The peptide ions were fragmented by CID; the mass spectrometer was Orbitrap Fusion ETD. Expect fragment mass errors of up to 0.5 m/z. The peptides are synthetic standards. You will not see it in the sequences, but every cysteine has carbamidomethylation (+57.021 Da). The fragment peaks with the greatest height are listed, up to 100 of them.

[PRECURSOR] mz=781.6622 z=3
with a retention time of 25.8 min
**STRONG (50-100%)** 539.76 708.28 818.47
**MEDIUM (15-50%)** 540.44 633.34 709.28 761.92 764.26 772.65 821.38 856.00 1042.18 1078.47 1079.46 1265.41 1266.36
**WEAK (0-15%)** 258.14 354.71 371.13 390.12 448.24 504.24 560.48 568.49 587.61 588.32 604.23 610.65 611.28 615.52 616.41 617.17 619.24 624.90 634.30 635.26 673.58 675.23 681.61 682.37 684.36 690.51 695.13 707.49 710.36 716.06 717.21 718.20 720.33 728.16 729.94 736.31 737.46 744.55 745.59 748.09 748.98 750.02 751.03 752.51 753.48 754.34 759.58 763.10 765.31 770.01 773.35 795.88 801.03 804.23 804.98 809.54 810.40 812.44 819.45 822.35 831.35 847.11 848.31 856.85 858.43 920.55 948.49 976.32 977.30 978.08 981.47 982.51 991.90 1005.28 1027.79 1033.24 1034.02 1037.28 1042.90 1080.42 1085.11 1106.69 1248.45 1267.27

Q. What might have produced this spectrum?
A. MEENESQKCEPCLPYSADR, very strong

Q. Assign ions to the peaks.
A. 708.28 y6 | 539.76 y9^2 | 818.47 b13^2 | 1078.47 y9 | 633.34 b10^2 | 1265.41 b10 | 709.28 y6 iso1 | 1042.18 y17^2 | 1079.46 y9 iso1 | 856.00 y14^2 | 821.38 y7 | 1266.36 b10 iso1 | 761.92 b12^2 | 809.54 b13-18^2 | 977.30 y16^2 | 748.09 y12^2 | 981.47 y8 | 848.31 b7 | 822.35 y7 iso1 | 448.24 y4 | 611.28 y5 | 976.32 b8 | 812.44 y13^2 | 604.23 y10^2 | 720.33 b6 | 684.36 y11^2 | 982.51 y8 iso1 | 504.24 b4 | 390.12 b3 | 991.90 b16^2

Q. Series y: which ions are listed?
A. y4, y5, y6, y7, y8, y9, y10, y11, y12, y13, y14, y16 and y17.

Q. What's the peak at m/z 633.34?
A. For m/z 633.34, the assignment is b10^2: the first 10 residues (MEENESQKCE), charge 2+.